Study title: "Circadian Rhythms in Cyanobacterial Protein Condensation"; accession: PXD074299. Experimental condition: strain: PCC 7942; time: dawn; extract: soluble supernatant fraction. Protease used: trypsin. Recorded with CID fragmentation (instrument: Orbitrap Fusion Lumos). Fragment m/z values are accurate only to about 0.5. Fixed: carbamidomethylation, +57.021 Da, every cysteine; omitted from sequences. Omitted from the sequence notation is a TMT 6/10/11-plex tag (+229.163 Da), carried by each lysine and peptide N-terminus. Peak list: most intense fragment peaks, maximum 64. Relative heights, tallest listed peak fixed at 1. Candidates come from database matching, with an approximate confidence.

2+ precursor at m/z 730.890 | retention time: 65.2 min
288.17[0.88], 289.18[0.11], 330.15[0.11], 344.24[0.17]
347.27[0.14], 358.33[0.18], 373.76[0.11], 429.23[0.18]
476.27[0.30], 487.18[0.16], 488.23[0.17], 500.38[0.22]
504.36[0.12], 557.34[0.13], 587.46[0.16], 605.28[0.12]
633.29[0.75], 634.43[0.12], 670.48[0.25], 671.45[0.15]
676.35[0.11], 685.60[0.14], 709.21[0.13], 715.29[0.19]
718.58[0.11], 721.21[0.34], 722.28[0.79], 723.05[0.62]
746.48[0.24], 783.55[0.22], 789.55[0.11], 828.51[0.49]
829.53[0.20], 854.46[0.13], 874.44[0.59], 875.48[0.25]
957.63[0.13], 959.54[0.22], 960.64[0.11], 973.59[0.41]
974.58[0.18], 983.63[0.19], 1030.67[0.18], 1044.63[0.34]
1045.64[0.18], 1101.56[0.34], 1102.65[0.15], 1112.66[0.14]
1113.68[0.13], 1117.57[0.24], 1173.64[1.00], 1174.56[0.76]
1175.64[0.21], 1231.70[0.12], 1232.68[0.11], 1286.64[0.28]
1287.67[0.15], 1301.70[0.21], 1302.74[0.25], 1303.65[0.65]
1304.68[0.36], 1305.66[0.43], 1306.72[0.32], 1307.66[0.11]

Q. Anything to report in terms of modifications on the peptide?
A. No.

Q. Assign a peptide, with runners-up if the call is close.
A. NCELQVAEIR
Estimated probability: 0.99

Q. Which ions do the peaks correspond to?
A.
  288.17 y2
  344.24 b1
  358.33 y6^2
  476.27 a2
  487.18 b2-NH3
  488.23 y4
  504.36 b2
  587.46 y5
  605.28 a3
  633.29 b3
  634.43 b3 13C
  715.29 y6
  722.28 p-H2O^2
  746.48 b4
  828.51 y7
  829.53 y7 13C
  874.44 b5
  875.48 b5 13C
  957.63 y8
  973.59 b6
  974.58 b6 13C
  1044.63 b7
  1045.64 b7 13C
  1117.57 y9
  1173.64 b8
  1174.56 b8 13C
  1286.64 b9
  1287.67 b9 13C